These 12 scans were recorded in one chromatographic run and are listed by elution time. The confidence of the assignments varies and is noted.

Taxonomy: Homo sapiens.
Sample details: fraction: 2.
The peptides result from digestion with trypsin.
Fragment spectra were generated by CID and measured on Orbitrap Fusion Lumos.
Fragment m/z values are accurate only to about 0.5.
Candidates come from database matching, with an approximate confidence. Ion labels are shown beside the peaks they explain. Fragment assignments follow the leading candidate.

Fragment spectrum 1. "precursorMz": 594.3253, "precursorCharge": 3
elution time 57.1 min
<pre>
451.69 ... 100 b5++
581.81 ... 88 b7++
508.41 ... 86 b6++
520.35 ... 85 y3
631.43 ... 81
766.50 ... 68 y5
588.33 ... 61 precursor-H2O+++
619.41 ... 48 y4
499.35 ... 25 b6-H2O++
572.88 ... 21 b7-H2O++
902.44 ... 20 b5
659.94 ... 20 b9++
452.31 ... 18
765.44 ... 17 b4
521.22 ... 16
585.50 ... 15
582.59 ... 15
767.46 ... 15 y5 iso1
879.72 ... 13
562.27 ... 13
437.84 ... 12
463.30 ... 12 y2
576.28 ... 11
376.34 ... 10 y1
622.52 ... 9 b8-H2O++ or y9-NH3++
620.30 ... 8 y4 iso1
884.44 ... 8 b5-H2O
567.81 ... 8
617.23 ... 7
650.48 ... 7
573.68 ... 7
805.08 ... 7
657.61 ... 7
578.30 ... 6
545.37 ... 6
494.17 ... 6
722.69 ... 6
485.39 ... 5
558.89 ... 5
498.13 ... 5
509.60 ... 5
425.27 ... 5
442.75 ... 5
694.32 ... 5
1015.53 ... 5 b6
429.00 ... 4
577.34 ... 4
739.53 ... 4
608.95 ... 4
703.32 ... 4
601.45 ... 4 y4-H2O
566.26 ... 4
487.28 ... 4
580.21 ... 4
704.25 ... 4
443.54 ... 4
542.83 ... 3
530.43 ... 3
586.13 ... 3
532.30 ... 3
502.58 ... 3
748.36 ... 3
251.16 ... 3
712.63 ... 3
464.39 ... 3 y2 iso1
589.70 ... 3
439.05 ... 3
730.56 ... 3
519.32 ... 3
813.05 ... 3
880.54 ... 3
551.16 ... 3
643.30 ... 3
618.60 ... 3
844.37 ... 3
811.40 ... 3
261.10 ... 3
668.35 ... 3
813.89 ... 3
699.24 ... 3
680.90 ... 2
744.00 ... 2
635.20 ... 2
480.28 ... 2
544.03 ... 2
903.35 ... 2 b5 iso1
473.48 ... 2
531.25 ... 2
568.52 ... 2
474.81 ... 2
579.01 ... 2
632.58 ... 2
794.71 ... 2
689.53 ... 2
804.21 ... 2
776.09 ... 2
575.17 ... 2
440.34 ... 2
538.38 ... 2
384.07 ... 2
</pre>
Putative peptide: (tmt)-QYEN(deam)HIFVGSK(tmt) (near certain)
Elemental formula: C76[13C]8H127N17[15N]2O23
Source protein: Large ribosomal subunit protein mL65 (MRPS30, Q9NP92)
Order not fixed by the main ion series: Q1-N4

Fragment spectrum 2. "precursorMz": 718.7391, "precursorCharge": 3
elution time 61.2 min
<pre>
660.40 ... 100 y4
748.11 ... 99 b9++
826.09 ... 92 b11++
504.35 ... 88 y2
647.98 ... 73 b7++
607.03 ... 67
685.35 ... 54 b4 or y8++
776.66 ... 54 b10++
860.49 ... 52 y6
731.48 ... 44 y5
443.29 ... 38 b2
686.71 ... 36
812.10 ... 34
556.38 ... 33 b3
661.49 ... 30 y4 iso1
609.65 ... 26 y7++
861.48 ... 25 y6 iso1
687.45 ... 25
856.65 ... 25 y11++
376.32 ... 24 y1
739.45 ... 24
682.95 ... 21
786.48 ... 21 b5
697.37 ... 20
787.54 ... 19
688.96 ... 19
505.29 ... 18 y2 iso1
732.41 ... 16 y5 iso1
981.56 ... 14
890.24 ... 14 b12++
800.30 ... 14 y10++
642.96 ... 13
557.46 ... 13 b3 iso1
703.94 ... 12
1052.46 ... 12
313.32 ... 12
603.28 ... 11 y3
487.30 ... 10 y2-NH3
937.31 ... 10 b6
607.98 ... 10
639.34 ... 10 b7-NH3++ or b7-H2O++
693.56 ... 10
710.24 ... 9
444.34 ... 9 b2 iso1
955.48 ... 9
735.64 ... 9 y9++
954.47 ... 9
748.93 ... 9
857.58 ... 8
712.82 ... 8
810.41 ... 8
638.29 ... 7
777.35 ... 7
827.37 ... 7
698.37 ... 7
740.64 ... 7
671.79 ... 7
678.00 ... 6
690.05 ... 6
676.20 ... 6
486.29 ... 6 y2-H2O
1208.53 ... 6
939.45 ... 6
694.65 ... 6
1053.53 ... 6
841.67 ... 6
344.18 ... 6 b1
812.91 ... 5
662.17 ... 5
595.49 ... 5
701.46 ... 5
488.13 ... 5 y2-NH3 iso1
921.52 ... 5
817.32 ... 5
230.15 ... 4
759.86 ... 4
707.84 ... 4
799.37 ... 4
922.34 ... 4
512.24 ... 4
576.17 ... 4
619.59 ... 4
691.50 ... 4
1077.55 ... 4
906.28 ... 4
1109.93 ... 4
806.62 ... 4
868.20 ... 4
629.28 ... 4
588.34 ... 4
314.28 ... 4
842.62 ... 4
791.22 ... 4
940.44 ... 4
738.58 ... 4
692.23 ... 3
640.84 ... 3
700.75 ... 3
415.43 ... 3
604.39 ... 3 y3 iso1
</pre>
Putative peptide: (tmt)-NVIETC(triox)K(tmt)EAGVQK(tmt) (very likely)
Elemental formula: C83[13C]12H163N20[15N]3O30S
Source protein: Sterol-4-alpha-carboxylate 3-dehydrogenase, decarboxylating (NSDHL, Q15738)
Order not fixed by the main ion series: none

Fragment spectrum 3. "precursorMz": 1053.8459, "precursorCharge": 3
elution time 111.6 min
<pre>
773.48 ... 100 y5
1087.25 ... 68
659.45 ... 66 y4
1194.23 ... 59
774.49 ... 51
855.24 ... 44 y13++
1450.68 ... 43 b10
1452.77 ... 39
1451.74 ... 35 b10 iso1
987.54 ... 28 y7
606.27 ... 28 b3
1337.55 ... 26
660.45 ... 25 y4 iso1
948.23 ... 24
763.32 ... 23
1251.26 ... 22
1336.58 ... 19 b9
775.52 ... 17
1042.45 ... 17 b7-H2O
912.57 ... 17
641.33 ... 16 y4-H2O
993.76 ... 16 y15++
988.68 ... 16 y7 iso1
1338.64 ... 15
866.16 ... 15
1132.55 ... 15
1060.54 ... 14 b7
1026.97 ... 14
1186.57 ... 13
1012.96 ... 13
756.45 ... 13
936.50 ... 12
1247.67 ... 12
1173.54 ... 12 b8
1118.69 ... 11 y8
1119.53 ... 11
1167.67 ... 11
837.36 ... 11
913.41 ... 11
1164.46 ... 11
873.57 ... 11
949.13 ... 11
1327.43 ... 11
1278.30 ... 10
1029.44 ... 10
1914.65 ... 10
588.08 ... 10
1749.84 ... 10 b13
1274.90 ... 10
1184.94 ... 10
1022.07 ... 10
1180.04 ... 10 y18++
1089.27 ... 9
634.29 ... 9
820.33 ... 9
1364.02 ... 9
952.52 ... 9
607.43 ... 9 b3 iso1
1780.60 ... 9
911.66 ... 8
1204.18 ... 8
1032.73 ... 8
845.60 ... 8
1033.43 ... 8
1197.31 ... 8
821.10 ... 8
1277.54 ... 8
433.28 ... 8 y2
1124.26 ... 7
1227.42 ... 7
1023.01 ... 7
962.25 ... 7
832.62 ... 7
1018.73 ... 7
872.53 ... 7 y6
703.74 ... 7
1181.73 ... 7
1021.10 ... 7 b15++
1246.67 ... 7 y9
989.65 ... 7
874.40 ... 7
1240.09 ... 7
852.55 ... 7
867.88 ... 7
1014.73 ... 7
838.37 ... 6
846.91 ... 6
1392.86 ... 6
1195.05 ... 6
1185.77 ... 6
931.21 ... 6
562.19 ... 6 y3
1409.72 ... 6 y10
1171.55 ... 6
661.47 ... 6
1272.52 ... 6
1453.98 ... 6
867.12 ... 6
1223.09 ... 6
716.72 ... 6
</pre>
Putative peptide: (tmt)-DTC(cam)PPLM(ox)LYNPTTYQMDVNPEGK(tmt) with an M+1 precursor (likely); or (tmt)-DTC(cam)PPLM(ox)LYN(deam)PTTYQMDVNPEGK(tmt) (long shot); or (tmt)-DTC(cam)PPLM(ox)LYNPTTYQ(deam)MDVNPEGK(tmt) (long shot)
Either deamidation, or the instrument picked a heavier isotope.
Source protein: Epidermal growth factor receptor (EGFR, P00533)

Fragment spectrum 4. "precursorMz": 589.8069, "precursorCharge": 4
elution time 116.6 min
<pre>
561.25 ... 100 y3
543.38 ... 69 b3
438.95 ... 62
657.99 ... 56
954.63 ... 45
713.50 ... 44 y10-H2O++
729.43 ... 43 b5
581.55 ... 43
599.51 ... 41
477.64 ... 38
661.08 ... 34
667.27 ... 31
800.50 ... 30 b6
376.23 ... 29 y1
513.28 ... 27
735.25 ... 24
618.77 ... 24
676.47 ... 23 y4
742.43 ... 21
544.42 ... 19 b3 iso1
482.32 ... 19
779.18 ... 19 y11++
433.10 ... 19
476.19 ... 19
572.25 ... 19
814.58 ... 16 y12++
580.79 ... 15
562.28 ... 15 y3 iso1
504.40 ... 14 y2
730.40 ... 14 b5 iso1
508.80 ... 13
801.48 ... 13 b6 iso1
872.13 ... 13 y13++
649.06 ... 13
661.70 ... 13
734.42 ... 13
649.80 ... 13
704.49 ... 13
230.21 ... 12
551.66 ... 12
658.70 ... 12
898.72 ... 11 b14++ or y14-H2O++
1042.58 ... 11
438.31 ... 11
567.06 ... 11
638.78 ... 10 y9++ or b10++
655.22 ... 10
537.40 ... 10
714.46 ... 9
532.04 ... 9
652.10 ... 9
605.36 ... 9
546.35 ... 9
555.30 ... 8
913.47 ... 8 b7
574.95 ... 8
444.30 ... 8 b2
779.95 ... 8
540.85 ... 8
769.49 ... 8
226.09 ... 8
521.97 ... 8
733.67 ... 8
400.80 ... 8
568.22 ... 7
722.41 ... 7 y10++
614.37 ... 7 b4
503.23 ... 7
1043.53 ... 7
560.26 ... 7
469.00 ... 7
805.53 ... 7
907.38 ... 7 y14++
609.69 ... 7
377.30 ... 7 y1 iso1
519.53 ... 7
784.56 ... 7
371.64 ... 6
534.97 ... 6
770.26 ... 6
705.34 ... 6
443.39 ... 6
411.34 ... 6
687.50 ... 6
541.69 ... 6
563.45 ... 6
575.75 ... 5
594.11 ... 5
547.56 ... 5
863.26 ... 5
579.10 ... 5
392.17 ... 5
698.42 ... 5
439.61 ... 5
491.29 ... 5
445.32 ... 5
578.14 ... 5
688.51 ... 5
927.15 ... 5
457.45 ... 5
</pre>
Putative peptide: (tmt)-LTVADALEPVQFEDGQK(tmt) and a calcium ion in place of two protons (+37.947 Da), position not fixed by the fragments (very likely)
Source protein: cAMP-dependent protein kinase type I-alpha regulatory subunit (PRKAR1A, P10644)

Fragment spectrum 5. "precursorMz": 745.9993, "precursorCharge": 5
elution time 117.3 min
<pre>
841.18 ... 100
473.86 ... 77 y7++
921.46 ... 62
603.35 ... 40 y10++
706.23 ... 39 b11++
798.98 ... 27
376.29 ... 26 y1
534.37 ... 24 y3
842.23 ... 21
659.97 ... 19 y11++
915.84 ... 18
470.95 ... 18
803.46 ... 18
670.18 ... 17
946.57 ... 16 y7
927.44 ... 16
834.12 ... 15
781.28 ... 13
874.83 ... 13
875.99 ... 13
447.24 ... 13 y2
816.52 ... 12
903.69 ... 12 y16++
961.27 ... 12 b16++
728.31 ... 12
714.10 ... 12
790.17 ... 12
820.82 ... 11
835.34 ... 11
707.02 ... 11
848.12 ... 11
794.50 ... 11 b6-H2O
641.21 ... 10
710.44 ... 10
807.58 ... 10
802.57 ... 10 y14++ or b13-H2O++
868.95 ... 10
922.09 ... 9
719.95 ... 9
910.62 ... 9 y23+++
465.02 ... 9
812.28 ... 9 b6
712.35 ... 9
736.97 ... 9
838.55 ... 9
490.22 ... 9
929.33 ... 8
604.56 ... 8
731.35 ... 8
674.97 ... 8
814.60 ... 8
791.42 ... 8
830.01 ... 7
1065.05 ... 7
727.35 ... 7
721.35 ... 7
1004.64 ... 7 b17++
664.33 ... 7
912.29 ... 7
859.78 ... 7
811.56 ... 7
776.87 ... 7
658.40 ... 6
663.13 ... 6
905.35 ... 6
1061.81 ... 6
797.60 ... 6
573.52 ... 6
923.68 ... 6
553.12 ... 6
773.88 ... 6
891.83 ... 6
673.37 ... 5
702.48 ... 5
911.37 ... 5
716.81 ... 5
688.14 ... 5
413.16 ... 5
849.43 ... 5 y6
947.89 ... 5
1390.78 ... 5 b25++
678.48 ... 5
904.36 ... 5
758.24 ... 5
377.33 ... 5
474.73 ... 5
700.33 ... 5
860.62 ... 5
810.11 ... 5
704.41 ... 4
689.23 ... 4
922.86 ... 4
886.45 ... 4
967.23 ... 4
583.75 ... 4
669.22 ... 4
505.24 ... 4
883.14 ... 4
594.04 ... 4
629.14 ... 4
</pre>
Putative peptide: (tmt)-FSGFGSGAGGK(tmt)PLEGLSN(deam)GNNITSAPPFASAK(tmt) (likely); or (tmt)-FSGFGSGAGGK(tmt)PLEGLSNGN(deam)NITSAPPFASAK(tmt) (long shot); or (tmt)-FSGFGSGAGGK(tmt)PLEGLSNGNN(deam)ITSAPPFASAK(tmt) (long shot)
The peaks do not settle the modification site.
Source protein: Nuclear pore complex protein Nup50 (NUP50, Q9UKX7)

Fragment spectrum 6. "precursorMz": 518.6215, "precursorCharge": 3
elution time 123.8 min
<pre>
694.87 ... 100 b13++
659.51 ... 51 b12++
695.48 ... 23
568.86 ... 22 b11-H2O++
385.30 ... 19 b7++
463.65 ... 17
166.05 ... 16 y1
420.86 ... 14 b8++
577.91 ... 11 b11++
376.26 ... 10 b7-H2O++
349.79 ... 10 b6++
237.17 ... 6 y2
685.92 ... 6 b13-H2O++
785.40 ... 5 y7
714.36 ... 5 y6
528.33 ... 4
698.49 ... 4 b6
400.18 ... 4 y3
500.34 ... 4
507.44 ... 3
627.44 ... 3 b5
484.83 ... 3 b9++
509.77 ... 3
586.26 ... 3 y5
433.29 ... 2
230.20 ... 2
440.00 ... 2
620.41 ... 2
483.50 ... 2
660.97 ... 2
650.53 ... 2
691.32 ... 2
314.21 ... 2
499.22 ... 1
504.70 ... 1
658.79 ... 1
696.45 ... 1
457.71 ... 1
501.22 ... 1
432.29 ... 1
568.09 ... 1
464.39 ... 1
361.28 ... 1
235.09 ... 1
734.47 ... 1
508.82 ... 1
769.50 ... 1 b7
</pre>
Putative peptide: (tmt)-LAAAAAAAQSVYAF (very likely)
Elemental formula: C69[13C]4H113N16[15N]O20
Source protein: Glutathione peroxidase 1 (GPX1, P07203)
Order not fixed by the main ion series: L1-A5, S10-V11

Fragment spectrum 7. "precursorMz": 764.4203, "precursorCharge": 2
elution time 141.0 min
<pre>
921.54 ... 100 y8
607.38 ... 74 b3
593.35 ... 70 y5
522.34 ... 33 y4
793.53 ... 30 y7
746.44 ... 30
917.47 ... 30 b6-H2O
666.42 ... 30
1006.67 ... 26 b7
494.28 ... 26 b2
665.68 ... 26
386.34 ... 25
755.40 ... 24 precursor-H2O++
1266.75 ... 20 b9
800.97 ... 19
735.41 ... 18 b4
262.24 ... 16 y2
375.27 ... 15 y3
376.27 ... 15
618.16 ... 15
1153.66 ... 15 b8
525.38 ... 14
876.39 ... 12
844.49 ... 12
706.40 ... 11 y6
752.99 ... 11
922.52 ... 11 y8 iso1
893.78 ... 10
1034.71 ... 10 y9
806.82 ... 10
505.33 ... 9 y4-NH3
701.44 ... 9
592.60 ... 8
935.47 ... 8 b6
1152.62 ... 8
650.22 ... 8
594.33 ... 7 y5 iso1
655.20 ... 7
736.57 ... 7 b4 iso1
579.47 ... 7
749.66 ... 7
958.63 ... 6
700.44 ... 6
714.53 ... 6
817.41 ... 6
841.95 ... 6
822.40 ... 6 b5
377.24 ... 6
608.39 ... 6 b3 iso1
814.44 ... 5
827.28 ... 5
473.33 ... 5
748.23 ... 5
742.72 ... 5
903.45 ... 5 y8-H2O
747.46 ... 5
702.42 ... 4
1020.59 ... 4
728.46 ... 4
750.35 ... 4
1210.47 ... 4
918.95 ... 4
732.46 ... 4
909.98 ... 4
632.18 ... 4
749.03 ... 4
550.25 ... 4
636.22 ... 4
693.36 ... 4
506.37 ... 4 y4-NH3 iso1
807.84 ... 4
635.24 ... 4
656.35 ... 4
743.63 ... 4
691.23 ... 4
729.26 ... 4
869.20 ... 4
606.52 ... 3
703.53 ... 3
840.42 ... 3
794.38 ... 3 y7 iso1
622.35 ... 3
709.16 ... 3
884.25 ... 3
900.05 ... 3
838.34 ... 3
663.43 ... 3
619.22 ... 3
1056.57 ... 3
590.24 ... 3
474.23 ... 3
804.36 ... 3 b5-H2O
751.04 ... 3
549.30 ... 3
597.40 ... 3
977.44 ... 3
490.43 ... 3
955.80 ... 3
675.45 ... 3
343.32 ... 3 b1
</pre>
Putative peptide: (tmt)-LC(triox)LQSIAFISR (very likely)
Elemental formula: C64[13C]4H115N16[15N]O20S
Source protein: Transmembrane protein 33 (TMEM33, P57088)
Order not fixed by the main ion series: S10-R11

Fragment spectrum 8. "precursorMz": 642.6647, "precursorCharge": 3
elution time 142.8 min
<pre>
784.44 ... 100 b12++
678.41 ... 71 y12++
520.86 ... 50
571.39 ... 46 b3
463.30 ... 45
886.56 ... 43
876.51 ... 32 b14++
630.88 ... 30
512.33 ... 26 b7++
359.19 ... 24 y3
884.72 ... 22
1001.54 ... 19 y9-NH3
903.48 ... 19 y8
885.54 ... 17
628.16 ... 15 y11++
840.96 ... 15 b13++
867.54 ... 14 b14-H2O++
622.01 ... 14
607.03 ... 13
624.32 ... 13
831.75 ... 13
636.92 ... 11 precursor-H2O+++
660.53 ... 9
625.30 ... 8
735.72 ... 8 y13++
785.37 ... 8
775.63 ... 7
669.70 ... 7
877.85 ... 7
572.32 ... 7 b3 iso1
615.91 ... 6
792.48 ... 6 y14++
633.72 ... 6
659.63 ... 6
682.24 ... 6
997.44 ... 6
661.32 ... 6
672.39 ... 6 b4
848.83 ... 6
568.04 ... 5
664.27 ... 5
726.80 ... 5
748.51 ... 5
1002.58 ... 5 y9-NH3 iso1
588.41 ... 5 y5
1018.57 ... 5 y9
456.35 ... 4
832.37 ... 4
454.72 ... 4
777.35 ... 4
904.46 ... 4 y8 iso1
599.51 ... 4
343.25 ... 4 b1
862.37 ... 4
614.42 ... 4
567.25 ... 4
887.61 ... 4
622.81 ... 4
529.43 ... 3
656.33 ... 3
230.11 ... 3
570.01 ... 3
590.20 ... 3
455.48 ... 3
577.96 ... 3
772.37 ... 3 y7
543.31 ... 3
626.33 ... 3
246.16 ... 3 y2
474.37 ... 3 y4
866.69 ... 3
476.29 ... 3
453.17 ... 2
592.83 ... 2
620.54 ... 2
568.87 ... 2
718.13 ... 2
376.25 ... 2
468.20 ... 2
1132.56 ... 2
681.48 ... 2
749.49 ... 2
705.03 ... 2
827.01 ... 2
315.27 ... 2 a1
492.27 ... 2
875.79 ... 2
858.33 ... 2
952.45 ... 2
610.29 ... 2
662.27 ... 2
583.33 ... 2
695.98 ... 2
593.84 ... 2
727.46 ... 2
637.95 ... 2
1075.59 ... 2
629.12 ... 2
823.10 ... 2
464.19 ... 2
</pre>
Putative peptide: (tmt)-LLDTVDDMLANDIAR with a sodium ion in place of a proton (+21.982 Da); the site is not settled (very likely)
Source protein: EH domain-containing protein 1 (EHD1, Q9H4M9)

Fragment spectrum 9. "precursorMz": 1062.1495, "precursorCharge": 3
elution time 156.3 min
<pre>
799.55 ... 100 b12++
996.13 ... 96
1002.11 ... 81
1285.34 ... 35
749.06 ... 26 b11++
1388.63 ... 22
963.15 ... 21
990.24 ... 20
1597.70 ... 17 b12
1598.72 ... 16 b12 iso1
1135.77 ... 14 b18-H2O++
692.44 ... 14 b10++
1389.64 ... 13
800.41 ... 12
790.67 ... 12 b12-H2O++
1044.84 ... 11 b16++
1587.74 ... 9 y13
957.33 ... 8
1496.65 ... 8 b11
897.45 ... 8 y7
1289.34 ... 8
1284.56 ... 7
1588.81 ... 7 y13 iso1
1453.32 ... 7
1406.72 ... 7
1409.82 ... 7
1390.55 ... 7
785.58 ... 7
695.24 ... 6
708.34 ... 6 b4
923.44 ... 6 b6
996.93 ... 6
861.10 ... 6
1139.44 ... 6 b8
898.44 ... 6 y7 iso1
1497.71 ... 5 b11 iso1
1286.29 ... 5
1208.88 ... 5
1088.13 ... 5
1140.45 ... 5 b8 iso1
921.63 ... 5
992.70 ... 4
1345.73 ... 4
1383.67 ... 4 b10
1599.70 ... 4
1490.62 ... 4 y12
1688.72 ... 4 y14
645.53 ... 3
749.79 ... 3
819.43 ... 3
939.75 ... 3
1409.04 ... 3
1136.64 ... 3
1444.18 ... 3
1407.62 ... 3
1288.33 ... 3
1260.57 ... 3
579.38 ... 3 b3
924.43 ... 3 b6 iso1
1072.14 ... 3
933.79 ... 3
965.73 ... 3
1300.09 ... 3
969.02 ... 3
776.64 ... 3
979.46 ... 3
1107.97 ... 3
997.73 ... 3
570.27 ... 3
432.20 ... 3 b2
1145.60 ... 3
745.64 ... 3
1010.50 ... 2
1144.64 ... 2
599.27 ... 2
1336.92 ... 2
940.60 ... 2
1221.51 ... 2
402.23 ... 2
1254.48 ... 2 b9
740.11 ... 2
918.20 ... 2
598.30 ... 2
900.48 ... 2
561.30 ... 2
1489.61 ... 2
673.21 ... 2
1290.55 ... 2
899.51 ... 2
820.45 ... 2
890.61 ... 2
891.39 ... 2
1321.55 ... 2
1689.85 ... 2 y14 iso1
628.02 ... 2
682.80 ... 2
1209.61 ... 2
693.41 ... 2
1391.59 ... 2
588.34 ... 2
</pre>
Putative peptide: (tmt)-AMFESQSEDELTPFDMSIQC(cam)IQSVY (very likely)
Elemental formula: C135[13C]4H211N30[15N]O48S3
Source protein: X-ray repair cross-complementing protein 6 (XRCC6, P12956)
Order not fixed by the main ion series: A1-M2, S5-Q6, S7-E8, F14-M16, S17-I18, Q19-Y25

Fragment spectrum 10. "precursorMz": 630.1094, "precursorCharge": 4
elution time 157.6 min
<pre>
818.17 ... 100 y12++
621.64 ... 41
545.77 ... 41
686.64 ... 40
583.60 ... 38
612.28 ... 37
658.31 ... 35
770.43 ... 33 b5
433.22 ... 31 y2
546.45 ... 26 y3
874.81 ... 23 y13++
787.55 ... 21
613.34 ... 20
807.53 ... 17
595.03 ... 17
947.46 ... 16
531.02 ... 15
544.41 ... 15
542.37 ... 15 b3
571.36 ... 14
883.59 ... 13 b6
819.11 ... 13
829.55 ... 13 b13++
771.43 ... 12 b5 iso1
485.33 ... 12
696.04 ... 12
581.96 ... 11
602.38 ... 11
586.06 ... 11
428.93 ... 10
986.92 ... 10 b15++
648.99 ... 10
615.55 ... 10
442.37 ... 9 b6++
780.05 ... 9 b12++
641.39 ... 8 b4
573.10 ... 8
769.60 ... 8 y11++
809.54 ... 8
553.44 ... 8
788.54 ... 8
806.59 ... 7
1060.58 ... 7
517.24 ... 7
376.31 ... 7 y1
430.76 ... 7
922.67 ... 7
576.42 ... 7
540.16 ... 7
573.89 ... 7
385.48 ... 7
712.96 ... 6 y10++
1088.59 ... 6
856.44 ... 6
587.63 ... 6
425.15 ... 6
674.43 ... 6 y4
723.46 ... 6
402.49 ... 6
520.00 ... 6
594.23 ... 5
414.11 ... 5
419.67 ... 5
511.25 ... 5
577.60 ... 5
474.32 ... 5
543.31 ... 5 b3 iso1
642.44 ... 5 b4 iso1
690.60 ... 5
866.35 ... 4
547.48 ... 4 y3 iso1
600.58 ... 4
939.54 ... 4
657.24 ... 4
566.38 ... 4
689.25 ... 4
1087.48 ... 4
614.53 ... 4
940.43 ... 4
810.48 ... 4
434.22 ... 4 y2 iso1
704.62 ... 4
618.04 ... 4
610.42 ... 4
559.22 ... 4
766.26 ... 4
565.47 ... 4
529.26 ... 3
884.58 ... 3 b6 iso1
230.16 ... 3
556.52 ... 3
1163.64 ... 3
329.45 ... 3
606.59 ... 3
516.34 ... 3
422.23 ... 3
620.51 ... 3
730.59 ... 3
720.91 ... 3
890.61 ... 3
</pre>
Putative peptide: (tmt)-VVNVELPIEANLVWQLGK(tmt) + a calcium ion in place of two protons (+37.947 Da) (site open) (very likely)
Source protein: Heat shock protein 105 kDa (HSPH1, Q92598)

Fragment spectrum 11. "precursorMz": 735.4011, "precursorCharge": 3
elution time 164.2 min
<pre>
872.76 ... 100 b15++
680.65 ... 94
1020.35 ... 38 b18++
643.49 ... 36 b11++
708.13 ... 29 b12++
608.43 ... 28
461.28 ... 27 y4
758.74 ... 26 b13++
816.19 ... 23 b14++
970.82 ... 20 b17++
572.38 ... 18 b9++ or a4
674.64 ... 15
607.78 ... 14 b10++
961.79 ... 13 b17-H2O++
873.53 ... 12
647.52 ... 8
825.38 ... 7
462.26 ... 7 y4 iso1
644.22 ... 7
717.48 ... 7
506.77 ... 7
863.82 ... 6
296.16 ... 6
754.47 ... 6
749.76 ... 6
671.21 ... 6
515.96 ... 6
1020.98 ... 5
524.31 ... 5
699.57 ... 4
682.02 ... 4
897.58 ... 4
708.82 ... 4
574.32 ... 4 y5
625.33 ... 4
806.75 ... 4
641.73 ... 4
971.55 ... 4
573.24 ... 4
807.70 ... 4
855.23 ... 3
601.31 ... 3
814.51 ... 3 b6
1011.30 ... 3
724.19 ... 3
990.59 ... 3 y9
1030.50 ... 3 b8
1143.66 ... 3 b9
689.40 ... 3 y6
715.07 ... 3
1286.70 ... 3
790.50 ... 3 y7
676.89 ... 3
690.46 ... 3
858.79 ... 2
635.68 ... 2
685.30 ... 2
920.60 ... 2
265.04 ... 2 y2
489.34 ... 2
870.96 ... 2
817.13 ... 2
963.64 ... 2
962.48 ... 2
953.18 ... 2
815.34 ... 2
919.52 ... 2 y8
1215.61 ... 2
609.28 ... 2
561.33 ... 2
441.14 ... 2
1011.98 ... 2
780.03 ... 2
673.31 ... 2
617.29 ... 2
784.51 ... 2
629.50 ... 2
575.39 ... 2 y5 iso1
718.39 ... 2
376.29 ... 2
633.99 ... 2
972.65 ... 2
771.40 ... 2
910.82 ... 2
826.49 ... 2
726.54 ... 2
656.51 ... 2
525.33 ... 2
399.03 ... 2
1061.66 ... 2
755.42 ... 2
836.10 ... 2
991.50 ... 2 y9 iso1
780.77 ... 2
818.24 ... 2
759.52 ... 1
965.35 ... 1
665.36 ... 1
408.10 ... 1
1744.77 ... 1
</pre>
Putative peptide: (tmt)-ALEGTLSELAAETDLPVVF (very likely)
Elemental formula: C97[13C]4H163N20[15N]O33
Source protein: Thioredoxin reductase 1, cytoplasmic (TXNRD1, Q16881)
Order not fixed by the main ion series: A1-L6, S7-E8, P16-V17

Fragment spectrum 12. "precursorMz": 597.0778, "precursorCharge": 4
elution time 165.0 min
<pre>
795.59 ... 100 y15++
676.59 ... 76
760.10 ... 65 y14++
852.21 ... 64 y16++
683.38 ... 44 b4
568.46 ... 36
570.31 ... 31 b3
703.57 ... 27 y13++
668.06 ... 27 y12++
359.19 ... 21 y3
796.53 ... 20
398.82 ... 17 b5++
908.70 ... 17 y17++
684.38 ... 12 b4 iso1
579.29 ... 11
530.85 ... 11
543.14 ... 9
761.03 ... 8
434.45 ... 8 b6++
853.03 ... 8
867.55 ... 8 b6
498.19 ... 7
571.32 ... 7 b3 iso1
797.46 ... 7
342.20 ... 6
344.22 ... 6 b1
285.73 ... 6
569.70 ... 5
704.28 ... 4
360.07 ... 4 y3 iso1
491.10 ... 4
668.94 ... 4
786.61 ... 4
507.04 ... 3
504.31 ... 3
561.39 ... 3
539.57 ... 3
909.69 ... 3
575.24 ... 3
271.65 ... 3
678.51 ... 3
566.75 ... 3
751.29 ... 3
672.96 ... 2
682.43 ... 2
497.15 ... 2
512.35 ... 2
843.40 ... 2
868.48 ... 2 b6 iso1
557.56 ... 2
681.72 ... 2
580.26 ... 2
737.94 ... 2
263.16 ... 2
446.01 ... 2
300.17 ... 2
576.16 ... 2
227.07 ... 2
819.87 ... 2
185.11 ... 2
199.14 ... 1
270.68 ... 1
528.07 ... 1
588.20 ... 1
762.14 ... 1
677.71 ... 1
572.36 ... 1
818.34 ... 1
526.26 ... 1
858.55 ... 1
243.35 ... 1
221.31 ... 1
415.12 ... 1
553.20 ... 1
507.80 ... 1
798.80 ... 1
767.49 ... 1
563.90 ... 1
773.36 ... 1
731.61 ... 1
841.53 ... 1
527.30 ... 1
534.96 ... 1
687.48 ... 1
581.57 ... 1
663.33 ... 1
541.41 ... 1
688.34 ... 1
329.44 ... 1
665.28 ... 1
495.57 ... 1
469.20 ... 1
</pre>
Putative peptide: (tmt)-NPEILAIAPVLLDALTDPSR + a calcium ion in place of two protons (+37.947 Da) (site open) (very likely)
Source protein: Stalled ribosome sensor GCN1 (GCN1, Q92616)